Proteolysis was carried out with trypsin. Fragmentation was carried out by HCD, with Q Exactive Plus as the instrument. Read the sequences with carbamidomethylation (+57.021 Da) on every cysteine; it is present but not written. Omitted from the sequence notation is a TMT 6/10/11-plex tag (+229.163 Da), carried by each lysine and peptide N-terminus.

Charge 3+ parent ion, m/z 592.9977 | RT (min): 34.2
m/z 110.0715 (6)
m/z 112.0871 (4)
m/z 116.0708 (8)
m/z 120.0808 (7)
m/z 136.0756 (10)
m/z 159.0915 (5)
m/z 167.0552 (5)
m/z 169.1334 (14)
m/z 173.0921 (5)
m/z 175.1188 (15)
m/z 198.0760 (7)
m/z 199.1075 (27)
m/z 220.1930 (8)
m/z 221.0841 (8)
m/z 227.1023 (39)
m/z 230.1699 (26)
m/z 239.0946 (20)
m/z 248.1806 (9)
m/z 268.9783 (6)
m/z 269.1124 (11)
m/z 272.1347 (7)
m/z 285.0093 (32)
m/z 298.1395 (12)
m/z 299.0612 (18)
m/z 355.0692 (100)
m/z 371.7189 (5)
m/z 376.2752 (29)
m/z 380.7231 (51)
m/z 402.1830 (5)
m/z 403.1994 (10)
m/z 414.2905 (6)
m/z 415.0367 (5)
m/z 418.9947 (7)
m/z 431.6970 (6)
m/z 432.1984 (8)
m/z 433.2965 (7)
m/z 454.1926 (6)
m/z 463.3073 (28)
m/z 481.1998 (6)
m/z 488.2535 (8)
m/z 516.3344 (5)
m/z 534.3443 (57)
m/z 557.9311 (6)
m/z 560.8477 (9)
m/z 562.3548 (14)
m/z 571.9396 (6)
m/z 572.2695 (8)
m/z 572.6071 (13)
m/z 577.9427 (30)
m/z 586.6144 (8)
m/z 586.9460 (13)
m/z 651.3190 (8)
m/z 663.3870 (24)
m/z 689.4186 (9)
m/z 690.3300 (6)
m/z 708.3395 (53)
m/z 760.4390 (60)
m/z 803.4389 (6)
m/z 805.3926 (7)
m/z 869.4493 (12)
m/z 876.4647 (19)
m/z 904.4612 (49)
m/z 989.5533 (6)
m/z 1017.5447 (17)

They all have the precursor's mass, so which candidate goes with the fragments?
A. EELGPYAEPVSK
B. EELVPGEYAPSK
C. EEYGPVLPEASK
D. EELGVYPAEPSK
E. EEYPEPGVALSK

Answer C: EEYGPVLPEASK.

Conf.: 99%
Ions assigned: immonium Y = 136.0756; int(PE-CO) = 199.1075; int(PE) = 227.1023; cleaved tag = 230.1699; int(PEA) = 298.1395; y5-H2O++ = 371.7189; y1 = 376.2752; y5++ = 380.7231; y2 = 463.3073; b2 = 488.2535; y3-H2O = 516.3344; y3 = 534.3443; b3 = 651.3190; y4 = 663.3870; b4-H2O = 690.3300; b4 = 708.3395; y5 = 760.4390; b5 = 805.3926; a6 = 876.4647; b6 = 904.4612; a7 = 989.5533; b7 = 1017.5447